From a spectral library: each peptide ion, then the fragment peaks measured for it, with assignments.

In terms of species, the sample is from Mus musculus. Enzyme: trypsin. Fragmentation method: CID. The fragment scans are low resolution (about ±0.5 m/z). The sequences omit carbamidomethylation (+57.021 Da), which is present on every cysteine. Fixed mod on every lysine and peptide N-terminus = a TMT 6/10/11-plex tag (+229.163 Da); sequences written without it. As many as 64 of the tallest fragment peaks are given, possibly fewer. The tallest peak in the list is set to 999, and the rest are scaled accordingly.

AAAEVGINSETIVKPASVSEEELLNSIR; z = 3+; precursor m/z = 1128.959
372.25	36	b2
443.40	42	b3
572.38	158	b4
671.45	119	b5
715.42	51	y6
728.41	107	b6
841.51	103	b7
844.48	40	y7
907.62	112	?
912.84	69	?
921.56	892	b14(2+)
922.58	37	?
951.06	187	y15(2+)
955.54	88	b8
973.59	82	y8
1000.58	153	y16(2+)
1001.64	46	?
1005.64	62	b16(2+)
1039.82	39	?
1049.18	58	b17(2+)
1057.23	71	y17(2+)
1089.73	70	b18-H2O(2+)
1097.09	37	?
1098.86	58	?
1107.60	172	y18(2+)
1108.48	55	?
1113.01	42	?
1114.11	36	?
1117.04	44	?
1171.69	123	b10
1189.64	135	y10
1206.59	45	?
1215.74	38	y20(2+)
1254.80	63	?
1264.15	37	?
1270.94	73	?
1272.72	197	b11 or y21(2+)
1288.69	42	y11
1335.74	82	b22(2+)
1357.73	248	y23(2+) or y12-H2O
1358.45	51	?
1367.82	44	b12-H2O
1375.73	67	y12
1385.70	77	b12
1392.24	64	b23(2+)
1398.65	54	?
1407.39	195	y24(2+)
1446.79	38	y13
1448.89	75	b24(2+)
1471.91	54	y25(2+)
1484.86	133	b13
1501.85	54	?
1505.86	42	b25(2+)
1507.43	70	y26(2+)
1526.81	47	y14-NH3
1542.80	105	y27(2+)
1543.83	999	y14
1544.90	109	y14 isotope
1605.69	46	?
1606.67	36	?
1614.58	122	?
1615.63	182	?
1616.85	36	?
1901.00	110	y15
Confidence: 99%

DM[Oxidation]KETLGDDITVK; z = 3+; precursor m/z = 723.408
345.20	11	?
376.29	43	y1
475.39	23	y2
485.28	24	?
489.72	13	?
508.33	19	?
536.36	22	?
540.33	11	?
550.43	20	?
564.63	21	?
576.43	39	y3
590.46	15	?
593.46	12	?
596.81	22	b6(2+)
604.39	16	?
623.93	12	?
633.30	25	?
634.39	14	?
637.92	28	?
650.97	59	?
659.11	15	?
661.36	15	?
662.36	16	?
663.44	14	?
673.47	12	?
677.32	15	?
678.44	16	?
679.48	26	?
680.54	11	?
682.96	74	b8(2+)
687.45	49	?
688.38	14	?
689.49	64	y4
690.43	34	y4 isotope
691.43	76	?
693.48	14	?
696.18	51	?
701.43	17	?
702.14	999	?
703.08	52	?
705.41	272	?
706.43	42	?
707.37	15	?
708.39	67	?
709.20	13	?
711.48	18	?
714.61	79	?
717.41	20	?
740.48	86	b9(2+)
765.02	15	?
796.93	37	b10(2+)
804.56	59	y5
838.61	17	?
887.93	13	?
896.98	22	b12(2+)
912.55	15	?
970.04	18	?
973.98	15	?
974.84	26	?
975.60	20	?
976.62	25	y7
997.59	13	?
1006.27	40	?
1007.33	52	?
Confidence: 99%

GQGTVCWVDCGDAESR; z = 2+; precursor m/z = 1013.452
462.25	310	y4
501.57	63	?
537.23	97	?
560.20	70	y5-NH3
573.40	197	b4
672.50	152	b5
690.75	80	?
753.15	66	?
768.28	77	?
770.47	91	?
775.23	676	?
776.03	103	?
777.27	76	?
794.41	871	y7
795.47	140	y7 isotope
799.54	66	?
814.49	85	b6-H2O
825.00	83	?
832.45	254	b6
866.51	117	?
872.42	102	?
887.57	76	?
892.15	66	?
894.27	155	?
897.29	63	?
906.45	90	?
909.42	347	y8
917.05	111	?
919.41	72	?
920.50	64	?
935.08	208	?
949.58	244	?
960.16	234	?
964.72	120	?
967.94	202	?
969.51	308	?
970.53	67	?
977.49	154	?
980.34	171	?
981.68	188	?
983.19	132	?
984.10	77	?
990.68	130	?
991.57	390	?
992.50	76	?
995.47	999	?
996.58	196	?
1004.64	242	p-H2O(2+)
1117.59	221	b8
1175.04	115	?
1229.26	189	?
1230.04	63	?
1232.66	997	b9
1233.80	239	b9 isotope
1316.36	66	?
1354.65	199	y11
1370.43	65	?
1392.67	102	b10
1453.54	75	y12
1549.19	62	?
1564.63	796	b12
1566.47	78	?
1764.74	212	b14
1869.80	99	?
Confidence: 99%

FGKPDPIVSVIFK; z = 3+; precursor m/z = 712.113
376.31	28	y1
433.36	14	?
434.22	13	?
474.14	15	?
502.34	999	b5(2+)
503.39	16	?
523.38	31	y2
547.56	45	?
548.38	28	?
549.47	13	?
578.29	54	?
587.49	17	?
593.55	18	?
598.05	15	?
607.36	30	b7(2+)
613.85	216	?
614.63	20	?
617.59	17	?
618.42	35	?
626.57	15	?
627.55	16	?
629.56	13	?
630.44	14	?
636.49	55	y3
643.03	12	?
646.41	18	?
648.38	16	?
656.96	45	b8(2+)
658.07	14	?
662.37	39	?
668.30	13	?
669.05	15	?
676.51	17	?
690.05	23	?
690.79	30	?
691.77	34	?
694.36	94	?
695.33	23	?
697.77	51	?
699.83	20	?
700.57	109	b9(2+)
701.46	30	?
703.11	39	?
735.68	30	y4
740.98	31	?
744.05	22	?
744.94	15	?
749.98	39	b10(2+)
775.13	12	?
784.32	21	?
784.93	45	?
785.56	55	?
806.54	56	b11(2+)
822.65	37	y5
846.85	16	?
847.54	14	?
848.75	13	?
879.84	41	?
921.68	34	y6
953.09	14	?
989.32	25	?
990.32	26	?
1131.80	488	y8
1132.92	45	y8 isotope
Confidence: 99%

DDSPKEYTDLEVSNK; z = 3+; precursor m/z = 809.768
376.31	88	y1
460.19	192	b2
490.40	65	y2
565.81	85	b6(2+)
577.34	71	y3
578.37	50	?
617.30	69	?
647.49	112	b7(2+)
676.40	175	y4
677.48	53	y4 isotope
680.59	51	?
687.89	176	?
689.30	50	?
723.32	50	?
753.34	384	?
755.77	999	b9(2+)
756.59	94	?
766.37	64	?
774.17	54	?
777.86	430	?
778.67	84	?
779.64	89	?
784.11	55	?
786.56	69	?
787.91	66	?
788.57	291	?
789.44	126	?
792.22	304	?
793.16	108	?
794.80	175	?
795.64	262	?
798.51	113	?
800.16	62	?
801.21	401	?
802.48	61	?
804.10	61	?
824.51	55	?
825.40	57	?
829.82	63	?
862.27	54	?
876.78	424	b11(2+)
912.28	49	?
918.56	252	y6
919.60	157	y6 isotope
926.47	177	b12(2+)
941.43	103	y12(2+)
971.66	50	?
976.21	90	?
984.94	479	y13(2+)
986.65	57	?
997.47	63	?
1003.47	80	?
1027.77	80	?
1033.55	60	y7
1042.65	56	?
1050.56	50	?
1062.83	74	?
1091.85	60	?
1128.63	141	?
1136.09	237	?
1136.98	198	?
1137.62	273	?
1139.38	57	?
1203.74	108	?
Confidence: 99%

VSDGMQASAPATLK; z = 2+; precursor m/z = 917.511
376.30	267	y1
489.43	168	y2
531.34	738	b3
532.37	351	b3 isotope
590.45	206	y3
626.52	103	?
662.46	129	?
692.32	103	?
719.37	240	b5
720.42	136	b5 isotope
758.59	884	y5
759.57	696	?
804.54	144	?
818.03	106	?
829.62	231	y6
830.60	335	?
832.77	97	?
846.58	112	?
847.41	400	b6
848.39	312	?
858.82	95	?
864.15	167	?
869.11	92	?
872.23	115	?
877.50	168	?
885.92	698	?
886.81	104	?
888.05	127	?
889.22	219	?
890.50	173	a7
895.06	110	?
896.39	631	?
900.12	405	?
903.65	95	?
909.17	999	?
987.76	311	y8
988.66	304	?
1005.58	308	b8
1006.57	295	?
1058.79	150	?
1059.59	301	?
1076.56	360	b9
1077.60	488	?
1102.72	136	?
1115.75	103	y9
1116.75	153	?
1161.92	129	?
1162.92	92	?
1245.76	170	?
1268.13	97	?
1274.82	118	?
1303.76	340	y11
1304.76	961	?
1305.69	136	?
1346.70	150	?
1419.81	181	?
1459.82	369	?
1488.90	97	?
1505.86	135	y13
1506.82	253	?
1677.86	197	?
1678.85	154	?
1679.96	245	?
1680.95	259	?
Confidence: 99%